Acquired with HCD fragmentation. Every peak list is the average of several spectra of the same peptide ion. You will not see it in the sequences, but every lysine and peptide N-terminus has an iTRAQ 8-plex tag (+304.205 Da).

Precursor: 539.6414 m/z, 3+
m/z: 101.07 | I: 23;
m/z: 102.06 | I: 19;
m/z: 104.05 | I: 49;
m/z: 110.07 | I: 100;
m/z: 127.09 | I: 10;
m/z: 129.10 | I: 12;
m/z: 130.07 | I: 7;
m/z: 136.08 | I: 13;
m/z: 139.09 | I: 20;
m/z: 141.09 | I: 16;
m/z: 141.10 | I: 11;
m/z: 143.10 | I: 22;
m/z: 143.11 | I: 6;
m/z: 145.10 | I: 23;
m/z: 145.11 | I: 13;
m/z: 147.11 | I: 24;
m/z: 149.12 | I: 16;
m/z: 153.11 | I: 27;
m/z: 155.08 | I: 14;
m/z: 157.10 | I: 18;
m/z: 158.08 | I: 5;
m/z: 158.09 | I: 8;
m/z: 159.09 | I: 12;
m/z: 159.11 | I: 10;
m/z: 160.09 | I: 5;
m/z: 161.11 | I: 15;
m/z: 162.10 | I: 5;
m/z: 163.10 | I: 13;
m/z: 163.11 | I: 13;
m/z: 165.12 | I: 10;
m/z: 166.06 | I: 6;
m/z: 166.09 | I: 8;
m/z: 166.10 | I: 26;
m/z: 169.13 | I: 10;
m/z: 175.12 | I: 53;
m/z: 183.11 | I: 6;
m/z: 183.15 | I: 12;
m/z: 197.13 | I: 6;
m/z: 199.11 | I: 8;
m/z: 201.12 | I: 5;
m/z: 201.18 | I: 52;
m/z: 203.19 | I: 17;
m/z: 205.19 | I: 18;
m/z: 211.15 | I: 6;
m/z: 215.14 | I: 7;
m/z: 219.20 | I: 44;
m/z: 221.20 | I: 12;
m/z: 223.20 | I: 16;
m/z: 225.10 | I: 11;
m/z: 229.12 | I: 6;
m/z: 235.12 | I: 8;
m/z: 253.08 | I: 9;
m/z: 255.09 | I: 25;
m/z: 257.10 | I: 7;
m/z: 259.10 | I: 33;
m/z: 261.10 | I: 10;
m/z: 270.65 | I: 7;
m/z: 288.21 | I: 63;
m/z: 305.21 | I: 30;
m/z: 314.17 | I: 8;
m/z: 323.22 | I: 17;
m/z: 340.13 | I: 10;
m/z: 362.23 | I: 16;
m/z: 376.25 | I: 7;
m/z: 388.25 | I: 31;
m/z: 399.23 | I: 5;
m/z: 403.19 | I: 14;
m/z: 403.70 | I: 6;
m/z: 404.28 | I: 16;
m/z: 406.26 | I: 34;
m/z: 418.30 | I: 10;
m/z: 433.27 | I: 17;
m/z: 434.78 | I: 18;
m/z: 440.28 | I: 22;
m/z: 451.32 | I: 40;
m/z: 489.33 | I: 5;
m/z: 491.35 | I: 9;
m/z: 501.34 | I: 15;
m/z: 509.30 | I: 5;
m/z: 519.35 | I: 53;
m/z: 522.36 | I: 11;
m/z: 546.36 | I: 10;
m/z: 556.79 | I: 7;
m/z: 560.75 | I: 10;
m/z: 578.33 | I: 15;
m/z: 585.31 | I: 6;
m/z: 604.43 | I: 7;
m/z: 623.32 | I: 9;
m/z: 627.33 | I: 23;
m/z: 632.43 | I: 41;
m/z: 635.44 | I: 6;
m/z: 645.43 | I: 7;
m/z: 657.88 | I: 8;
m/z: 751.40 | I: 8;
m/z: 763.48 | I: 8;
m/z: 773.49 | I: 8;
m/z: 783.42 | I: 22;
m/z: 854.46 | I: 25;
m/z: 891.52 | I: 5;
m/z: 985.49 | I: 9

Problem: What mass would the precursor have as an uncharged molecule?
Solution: From (m/z − 1.00728) × 3 we get 1615.902 Da.

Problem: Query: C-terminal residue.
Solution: R = arginine.

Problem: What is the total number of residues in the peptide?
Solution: Peptide length = 12 residues.

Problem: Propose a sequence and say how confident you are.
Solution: TLLMAGVSHDLR - firm

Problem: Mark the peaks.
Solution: y1 = 175.12; y2 = 288.21; y4(2+) = 270.65; y5 = 627.33; y5(2+) = 314.17; y7 = 783.42; y8 = 854.46; y9 = 985.49; b1 = 406.26; b2 = 519.35; b3 = 632.43; b4 = 763.48; y1-NH3 = 158.09; b2-H2O = 501.34; a2 = 491.35; a3 = 604.43; int SHD = 340.13; imm. M = 104.05; imm. H = 110.07; whole tag = 305.21

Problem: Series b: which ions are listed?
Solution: b1, b2, b3 and b4.

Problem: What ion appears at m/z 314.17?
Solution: It is y5(2+) at m/z 314.17: the last 5 residues (SHDLR), charge 2+.

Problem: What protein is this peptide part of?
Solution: Sensor histidine kinase EnvZ (envZ, P0AEJ4), residues 235 to 246.